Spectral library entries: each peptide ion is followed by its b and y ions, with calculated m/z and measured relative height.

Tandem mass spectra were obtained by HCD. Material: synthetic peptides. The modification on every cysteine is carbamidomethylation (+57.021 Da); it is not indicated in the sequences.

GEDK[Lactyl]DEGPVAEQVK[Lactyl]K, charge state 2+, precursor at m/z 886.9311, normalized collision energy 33
* 147.113	237 (y1)
* 187.071	233 (b2)
* 302.098	190 (b3)
* 347.229	866 (y2)
* 446.297	321 (y3)
* 502.214	160 (b4)
* 574.356	293 (y4)
* 617.241	178 (b5)
* 703.398	316 (y5)
* 746.284	58 (b6)
* 774.436	622 (y6)
* 803.305	86 (b7)
* 873.504	102 (y7)
* 970.557	722 (y8)
* 1027.578	999 (y9)
* 1156.621	383 (y10)
* 1271.648	647 (y11)
* 1426.633	56 (b13)

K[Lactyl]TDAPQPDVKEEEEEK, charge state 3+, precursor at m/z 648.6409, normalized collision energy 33
* 147.113	101 (y1)
* 203.103	2 (y3²⁺)
* 276.155	125 (y2)
* 293.148	11 (b5²⁺)
* 302.171	168 (b2)
* 357.177	9 (b6²⁺)
* 405.198	37 (y3)
* 405.703	2 (b7²⁺)
* 417.198	252 (b3)
* 460.714	56 (y7²⁺)
* 488.235	262 (b4)
* 510.248	119 (y8²⁺)
* 534.241	50 (y4)
* 567.762	14 (y9²⁺)
* 585.288	40 (b5)
* 616.288	320 (y10²⁺)
* 641.320	2 (b11²⁺)
* 663.283	76 (y5)
* 680.317	20 (y11²⁺)
* 705.841	2 (b12²⁺)
* 713.346	66 (b6)
* 728.844	500 (y12²⁺)
* 764.362	226 (y13²⁺)
* 770.362	3 (b13²⁺)
* 792.326	201 (y6)
* 821.876	213 (y14²⁺)
* 872.400	182 (y15²⁺)
* 920.421	179 (y7)
* 925.426	21 (b8)
* 1019.489	151 (y8)
* 1024.495	13 (b9)
* 1134.516	72 (y9)
* 1231.569	999 (y10)
* 1359.627	20 (y11)
* 1456.680	44 (y12)
* 1527.717	4 (y13)

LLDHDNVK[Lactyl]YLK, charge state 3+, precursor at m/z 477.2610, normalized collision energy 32
* 147.113	999 (y1)
* 227.175	122 (b2)
* 240.134	96 (b4²⁺)
* 260.197	416 (y2)
* 361.726	64 (y5²⁺)
* 423.260	365 (y3)
* 476.261	22 (y7²⁺)
* 544.790	138 (y8²⁺)
* 585.793	28 (b9²⁺)
* 594.288	127 (b5)
* 602.304	427 (y9²⁺)
* 623.376	396 (y4)
* 642.335	23 (b10²⁺)
* 658.846	549 (y10²⁺)
* 708.331	188 (b6)
* 722.445	76 (y5)
* 807.400	174 (b7)
* 836.488	79 (y6)
* 951.515	253 (y7)
* 1170.579	101 (b9)